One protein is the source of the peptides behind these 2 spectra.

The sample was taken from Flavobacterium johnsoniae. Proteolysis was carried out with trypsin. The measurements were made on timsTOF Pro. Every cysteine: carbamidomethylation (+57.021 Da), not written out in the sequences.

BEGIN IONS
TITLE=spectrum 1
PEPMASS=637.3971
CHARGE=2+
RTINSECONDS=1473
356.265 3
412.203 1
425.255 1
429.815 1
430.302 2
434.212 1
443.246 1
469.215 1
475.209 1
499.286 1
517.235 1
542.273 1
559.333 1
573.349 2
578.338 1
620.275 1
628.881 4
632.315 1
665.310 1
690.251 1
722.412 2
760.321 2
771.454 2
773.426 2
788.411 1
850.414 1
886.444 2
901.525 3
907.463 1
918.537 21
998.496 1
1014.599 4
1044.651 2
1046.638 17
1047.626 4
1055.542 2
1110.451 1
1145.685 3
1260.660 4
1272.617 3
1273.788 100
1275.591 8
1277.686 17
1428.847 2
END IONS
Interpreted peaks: b_3 (356.265), y_4 (430.302), b_9-NH3^2 (499.286), y_10^2 (573.349), precursor-NH3^2 (628.881), y_6 (722.412), b_8 (901.525), y_8 (918.537), b_9 (1014.599), y_9 (1046.638), y_10 (1145.685), precursor (1273.788)
Proposed sequence: KVKPVYEGILK
Confidence in the match: secure

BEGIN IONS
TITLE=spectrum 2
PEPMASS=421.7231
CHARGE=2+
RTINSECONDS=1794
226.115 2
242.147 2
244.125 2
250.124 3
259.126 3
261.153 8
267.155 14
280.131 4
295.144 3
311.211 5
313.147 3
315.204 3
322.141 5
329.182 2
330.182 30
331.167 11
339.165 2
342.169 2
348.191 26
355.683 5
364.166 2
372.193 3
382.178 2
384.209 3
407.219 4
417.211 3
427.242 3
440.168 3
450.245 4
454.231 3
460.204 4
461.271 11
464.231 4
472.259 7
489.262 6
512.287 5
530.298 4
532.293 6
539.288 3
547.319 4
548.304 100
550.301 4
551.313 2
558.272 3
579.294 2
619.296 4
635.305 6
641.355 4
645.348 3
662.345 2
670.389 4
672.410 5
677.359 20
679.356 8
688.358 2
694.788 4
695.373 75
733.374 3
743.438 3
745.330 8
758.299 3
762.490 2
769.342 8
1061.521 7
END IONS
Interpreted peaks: y_2-NH3 (244.125), y_2 (261.153), b_2 (295.144), y_3-H2O (330.182), y_3 (348.191), b_3-H2O (364.166), b_3 (382.178), y_4 (461.271), y_5-H2O (530.298), y_5 (548.304), y_6-H2O (677.359), y_6 (695.373)
Proposed sequence: FFSLSNK
Confidence in the match: secure

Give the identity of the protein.
ATP-binding cassette, subfamily B, MsbA (SAMN05444388_10396, A0A1M5KJ47).

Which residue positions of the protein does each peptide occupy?
KVKPVYEGILK (54-64), FFSLSNK (263-269).

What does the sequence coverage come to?
Coverage = 18/609 residues = 3%.